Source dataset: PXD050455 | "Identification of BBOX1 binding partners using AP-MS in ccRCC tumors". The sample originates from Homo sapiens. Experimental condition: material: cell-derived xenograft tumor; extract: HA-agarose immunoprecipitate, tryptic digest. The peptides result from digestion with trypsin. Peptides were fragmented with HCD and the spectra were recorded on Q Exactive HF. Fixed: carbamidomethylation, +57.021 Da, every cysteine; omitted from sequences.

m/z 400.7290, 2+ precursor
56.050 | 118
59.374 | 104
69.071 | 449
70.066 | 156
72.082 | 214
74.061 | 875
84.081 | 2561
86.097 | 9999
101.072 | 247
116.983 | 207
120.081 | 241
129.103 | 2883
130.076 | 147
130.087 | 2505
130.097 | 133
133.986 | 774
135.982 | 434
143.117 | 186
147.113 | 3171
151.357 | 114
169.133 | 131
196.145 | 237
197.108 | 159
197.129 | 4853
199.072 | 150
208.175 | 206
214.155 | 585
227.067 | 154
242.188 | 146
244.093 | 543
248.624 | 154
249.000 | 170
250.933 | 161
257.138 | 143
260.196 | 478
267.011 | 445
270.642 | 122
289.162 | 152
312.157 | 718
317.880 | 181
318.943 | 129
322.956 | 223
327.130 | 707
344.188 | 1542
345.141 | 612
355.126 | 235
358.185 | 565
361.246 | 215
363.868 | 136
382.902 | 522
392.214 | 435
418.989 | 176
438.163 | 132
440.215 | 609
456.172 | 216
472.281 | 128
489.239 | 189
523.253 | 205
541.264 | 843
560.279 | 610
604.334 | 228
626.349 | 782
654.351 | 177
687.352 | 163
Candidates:
  DVPQTLK (confidence 45%)
  PNVETIK (confidence 25%)
The evidence is split between these peptides.
Neutral mass: 799.443 Da
Annotated peaks, taking the likeliest candidate: Imm-P 70.066 | Imm-V 72.082 | Imm-T 74.061 | Imm-K-17 84.081 | Imm-L/I 86.097 | Imm-Q 101.072 | y1-18 129.103 | y1-17 130.087 | y1 147.113 | internal VP-28 169.133 | internal VP 197.129 | y2-18 242.188 | y2 260.196 | b3 312.157 | y3 361.246 | parent-17^2+ 392.214 | b4 440.215 | y4-17 472.281 | b5-18 523.253 | b5 541.264 | a6 626.349 | b6 654.351